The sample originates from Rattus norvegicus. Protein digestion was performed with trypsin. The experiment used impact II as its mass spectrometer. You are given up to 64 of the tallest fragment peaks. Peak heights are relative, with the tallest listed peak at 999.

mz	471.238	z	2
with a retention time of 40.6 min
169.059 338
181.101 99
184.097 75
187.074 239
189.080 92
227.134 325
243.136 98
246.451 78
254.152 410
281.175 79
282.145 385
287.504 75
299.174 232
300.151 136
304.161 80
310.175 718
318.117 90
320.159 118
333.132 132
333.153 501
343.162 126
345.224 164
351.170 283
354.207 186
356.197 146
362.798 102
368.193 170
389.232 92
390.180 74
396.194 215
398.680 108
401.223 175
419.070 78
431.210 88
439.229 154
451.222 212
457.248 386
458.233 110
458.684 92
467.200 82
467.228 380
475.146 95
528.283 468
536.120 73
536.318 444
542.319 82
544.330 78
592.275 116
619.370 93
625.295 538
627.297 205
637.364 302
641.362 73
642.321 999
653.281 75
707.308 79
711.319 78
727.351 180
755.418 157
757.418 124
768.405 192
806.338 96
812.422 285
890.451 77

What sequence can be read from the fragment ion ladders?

Taking the precursor at m/z 471.238 with its charge of 2+, we get a neutral mass of 940.461 Da.

y fragments, read from the C-terminus, starting with one water and one proton (19.018):
y2 310.175: +291.157 = possibly K + Y (order not shown)
y3 457.248: +147.073 = F
y4 528.283: +71.035 = A
y5 642.321: +114.038 = N
y6 755.418: +113.097 = L/I
y7 812.422: +57.004 = G
Interval from the last y ion to the full peptide (MH+): 129.05 = E

b ladder (N-terminus first), start = proton (1.007):
b 187.074: +186.067 = possibly W, or A + D, or E + G (order not shown)
b 300.151: +113.077 = L/I

Result: EGLNAF{291.157}, incomplete where a mass is shown. L is written for L/I.

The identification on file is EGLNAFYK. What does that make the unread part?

291.157 = YK (calculated 291.158)
The peptide's calculated mass is 940.465 Da.

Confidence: firm
Fragment annotation: 310.175: y2, 457.248: y3, 528.283: y4, 642.321: y5, 755.418: y6, 812.422: y7, 187.074: b2, 300.151: b3, 625.295: y5-NH3, 169.059: b2-H2O, 282.145: b3-H2O, 396.194: b4-H2O, 467.228: b5-H2O, 299.174: int. LNA, 333.153: int. NAF